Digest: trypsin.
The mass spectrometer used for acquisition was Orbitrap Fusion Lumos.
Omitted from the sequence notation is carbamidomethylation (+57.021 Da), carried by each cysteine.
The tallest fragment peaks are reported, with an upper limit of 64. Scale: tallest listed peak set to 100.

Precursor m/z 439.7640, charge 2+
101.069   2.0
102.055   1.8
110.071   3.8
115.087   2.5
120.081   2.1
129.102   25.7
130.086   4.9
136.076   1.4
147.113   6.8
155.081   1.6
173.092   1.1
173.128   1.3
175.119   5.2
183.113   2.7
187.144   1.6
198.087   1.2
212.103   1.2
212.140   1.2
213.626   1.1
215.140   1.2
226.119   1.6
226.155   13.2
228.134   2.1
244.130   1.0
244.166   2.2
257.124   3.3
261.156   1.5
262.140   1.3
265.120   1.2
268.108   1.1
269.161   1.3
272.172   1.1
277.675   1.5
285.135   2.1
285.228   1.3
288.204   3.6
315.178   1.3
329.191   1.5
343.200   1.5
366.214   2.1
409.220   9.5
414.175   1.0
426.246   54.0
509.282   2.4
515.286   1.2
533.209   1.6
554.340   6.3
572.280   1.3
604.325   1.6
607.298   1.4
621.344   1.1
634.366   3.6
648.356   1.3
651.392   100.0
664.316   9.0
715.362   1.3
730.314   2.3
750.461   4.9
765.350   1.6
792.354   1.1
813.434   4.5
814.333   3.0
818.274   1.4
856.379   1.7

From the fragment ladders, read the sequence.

Precursor at m/z 439.7640 and 2+, hence neutral mass 877.513 Da.

y-ion series, C-terminus onward, starting at 19.018 (water plus a proton):
y1 175.119: +156.101 = R
y2 272.172: +97.053 = P
y3 329.191: +57.019 = G
y4 426.246: +97.055 = P
y5 554.340: +128.094 = K
y6 651.392: +97.052 = P
y7 750.461: +99.069 = V
Last y ion to whole peptide (MH+): 128.06 = a gap, perhaps Q, or A + G

So far the sequence reads (128.06 Da)VPKPGPR, with masses in place of the unread parts.

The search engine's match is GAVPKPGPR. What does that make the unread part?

The gap of 128.06 is GA, calculated 128.059.
Total: 877.513 Da calculated, 877.513 Da from the precursor.

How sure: 0.99
Peak labels:
internal PG 155.081
y1 175.119
y4^2 213.626
internal PK 226.155
b3 228.134
y5-17^2 269.161
y2 272.172
y5^2 277.675
y3 329.191
y4-17 409.220
y4 426.246
y5 554.340
y6-17 634.366
y6 651.392
y7 750.461